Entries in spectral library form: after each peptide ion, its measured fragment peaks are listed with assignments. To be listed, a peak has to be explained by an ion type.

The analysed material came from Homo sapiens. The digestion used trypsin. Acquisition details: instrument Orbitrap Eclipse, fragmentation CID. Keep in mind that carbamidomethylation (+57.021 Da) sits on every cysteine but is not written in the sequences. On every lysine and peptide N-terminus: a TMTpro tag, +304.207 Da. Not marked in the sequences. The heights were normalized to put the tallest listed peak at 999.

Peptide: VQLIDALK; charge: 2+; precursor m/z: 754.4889
404.2860 409 b1
451.3031 682 y1
564.4011 287 y2
635.4620 999 y3
645.4330 408 b3
740.5281 150 b4-H2O
863.5551 260 y5
873.5630 931 b5
944.5571 304 b6
976.6380 219 y6
1057.6541 432 b7
1086.7250 83 y7-H2O
1087.6720 160 y7-NH3
1104.6970 527 y7
Reliability: 99%